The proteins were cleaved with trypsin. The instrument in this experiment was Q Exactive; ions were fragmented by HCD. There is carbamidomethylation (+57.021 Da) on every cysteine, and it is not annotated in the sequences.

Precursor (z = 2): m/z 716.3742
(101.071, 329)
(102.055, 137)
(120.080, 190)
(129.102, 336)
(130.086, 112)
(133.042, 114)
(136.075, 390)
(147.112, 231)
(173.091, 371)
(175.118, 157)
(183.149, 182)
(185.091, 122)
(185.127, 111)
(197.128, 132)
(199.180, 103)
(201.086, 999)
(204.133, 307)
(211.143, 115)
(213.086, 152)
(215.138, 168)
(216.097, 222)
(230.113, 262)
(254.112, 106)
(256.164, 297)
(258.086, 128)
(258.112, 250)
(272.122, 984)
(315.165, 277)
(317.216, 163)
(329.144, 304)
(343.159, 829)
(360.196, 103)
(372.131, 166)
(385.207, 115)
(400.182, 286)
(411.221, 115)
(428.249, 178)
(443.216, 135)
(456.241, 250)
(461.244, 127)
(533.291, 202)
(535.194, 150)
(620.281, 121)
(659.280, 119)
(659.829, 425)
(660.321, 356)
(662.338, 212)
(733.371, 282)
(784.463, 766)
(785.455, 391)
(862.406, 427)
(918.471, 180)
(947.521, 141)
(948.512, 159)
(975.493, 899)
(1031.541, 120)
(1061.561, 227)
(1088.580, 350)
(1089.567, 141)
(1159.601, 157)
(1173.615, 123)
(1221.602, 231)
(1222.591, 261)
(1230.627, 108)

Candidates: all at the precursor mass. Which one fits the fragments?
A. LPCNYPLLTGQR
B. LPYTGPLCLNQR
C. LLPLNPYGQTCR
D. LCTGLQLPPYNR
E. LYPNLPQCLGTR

LPCNYPLLTGQR, candidate A.

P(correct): 99%
Peak assignments:
m/z 101.07: Imm-Q
m/z 133.04: Imm-C(cam)
m/z 136.08: Imm-Y
m/z 175.12: y1
m/z 183.15: a2
m/z 211.14: b2
m/z 360.20: y3
m/z 461.24: y4
m/z 659.83: y11++
m/z 784.46: y7
m/z 947.52: y8
m/z 1061.56: y9
m/z 1221.60: y10